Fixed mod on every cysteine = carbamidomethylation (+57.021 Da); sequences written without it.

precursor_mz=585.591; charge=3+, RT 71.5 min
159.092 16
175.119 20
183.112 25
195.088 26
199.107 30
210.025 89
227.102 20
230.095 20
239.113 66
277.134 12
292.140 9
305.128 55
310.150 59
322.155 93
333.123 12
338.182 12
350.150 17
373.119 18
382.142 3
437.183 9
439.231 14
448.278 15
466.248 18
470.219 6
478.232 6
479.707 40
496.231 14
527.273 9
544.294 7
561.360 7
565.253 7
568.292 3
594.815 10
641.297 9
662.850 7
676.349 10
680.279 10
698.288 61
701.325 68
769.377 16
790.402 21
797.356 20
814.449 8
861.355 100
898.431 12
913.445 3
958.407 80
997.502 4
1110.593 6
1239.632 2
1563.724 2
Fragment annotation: 175.12: y1 +R, 338.18: y2 +Y, 439.23: y3 +T, 701.33: y5 +DF, 861.36: y6 +C, 958.41: y7 +P, 479.71: y7++, 239.11: b2 +TH, 310.15: b3 +A, 496.23: b4 +W, 698.29: b6 +SD, 797.36: b7 +V, 568.29: y4-H2O, 565.25: b5-H2O, 680.28: b6-H2O, 373.12: internal PCD, 159.09: imm W
Candidates, best first:
- THAWSDVPCDFTYR	high
Chemical formula: C78H107N21O24S | Theoretical neutral mass: 1753.7519 Da

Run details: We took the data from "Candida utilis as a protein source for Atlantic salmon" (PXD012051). Sampled organism(s): Salmo salar. Sample details: material: blood plasma. The protease used was trypsin. The instrument used was Q Exactive.